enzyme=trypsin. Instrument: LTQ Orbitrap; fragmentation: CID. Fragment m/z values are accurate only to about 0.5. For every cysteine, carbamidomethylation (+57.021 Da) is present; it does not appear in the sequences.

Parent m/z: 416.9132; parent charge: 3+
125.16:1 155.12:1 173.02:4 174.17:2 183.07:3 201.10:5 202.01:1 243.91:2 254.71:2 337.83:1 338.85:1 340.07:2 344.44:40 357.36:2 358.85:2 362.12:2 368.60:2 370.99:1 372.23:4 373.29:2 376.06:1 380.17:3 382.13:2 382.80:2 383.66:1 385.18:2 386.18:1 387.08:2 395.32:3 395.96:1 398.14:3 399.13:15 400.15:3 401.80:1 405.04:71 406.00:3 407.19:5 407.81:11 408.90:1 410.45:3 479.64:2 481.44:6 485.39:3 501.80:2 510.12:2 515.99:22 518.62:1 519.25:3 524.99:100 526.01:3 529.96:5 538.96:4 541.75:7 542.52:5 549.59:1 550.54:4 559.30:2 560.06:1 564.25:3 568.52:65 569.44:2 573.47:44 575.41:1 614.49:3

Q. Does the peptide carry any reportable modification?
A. No.

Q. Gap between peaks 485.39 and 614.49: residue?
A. Between the peaks lies a gap of 129.10, matching glutamate (E), for which the residue mass is 129.04.

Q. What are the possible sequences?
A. LSSFTVELPKK
Certainty: secure, 99%
Alternative assignments: n/a

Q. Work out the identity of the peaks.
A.
mz,ion
524.99,y9^2
568.52,y10^2
515.99,y9-H2O^2
399.13,y7-H2O^2 or y7-NH3^2
407.81,y7^2
481.44,y8^2
201.10,b2
173.02,a2
372.23,y3
183.07,b2-H2O
614.49,y5
485.39,y4
357.36,y6^2